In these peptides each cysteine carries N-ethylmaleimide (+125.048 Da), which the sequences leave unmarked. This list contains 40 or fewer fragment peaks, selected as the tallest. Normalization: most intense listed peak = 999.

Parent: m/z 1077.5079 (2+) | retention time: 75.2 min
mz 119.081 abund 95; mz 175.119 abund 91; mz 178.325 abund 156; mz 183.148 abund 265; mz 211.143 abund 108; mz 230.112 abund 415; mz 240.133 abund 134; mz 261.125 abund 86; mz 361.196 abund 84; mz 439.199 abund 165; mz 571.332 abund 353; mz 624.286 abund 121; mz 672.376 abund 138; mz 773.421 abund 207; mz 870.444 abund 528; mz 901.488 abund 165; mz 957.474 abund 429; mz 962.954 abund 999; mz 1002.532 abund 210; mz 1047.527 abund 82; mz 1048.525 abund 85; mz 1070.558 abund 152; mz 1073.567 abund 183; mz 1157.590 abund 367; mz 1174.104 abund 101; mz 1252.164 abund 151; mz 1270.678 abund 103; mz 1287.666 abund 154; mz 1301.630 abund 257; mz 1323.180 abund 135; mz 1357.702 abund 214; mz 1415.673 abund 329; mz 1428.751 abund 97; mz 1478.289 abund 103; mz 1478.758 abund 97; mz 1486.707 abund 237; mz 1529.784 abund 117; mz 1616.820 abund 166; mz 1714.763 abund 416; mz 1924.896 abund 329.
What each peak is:
175.12 y1
183.15 int. PI-CO
211.14 int. PI
230.11 b2
361.20 y2
439.20 int. PIC
571.33 y4
672.38 y5
773.42 y6
901.49 y7
962.95 y15 2+
1002.53 y8
1073.57 y9
1301.63 y10
1415.67 y11
1486.71 y12
1714.76 y13
1924.90 y15
Candidate sequences:
#1 TQPICANCATQTTPLWR	0.99
Chemical formula: C93H144N26O29S2
Calculated monoisotopic mass: 2153.0034 Da
Mass error: -1.0 ppm
Cleavages seen: 13 of 16
Residues the ladder does not order: T1-Q2, P3-I4, P14-L15

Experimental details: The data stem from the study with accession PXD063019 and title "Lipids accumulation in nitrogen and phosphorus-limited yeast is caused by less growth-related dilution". Species listed for the study: Yarrowia lipolytica and Rhodotorula toruloides. Sample conditions: strain: IFO0880; material: cells; method: label-free data-dependent acquisition, Orbitrap Fusion Lumos. Peptides were generated by digestion with trypsin. Precursors were fragmented using HCD.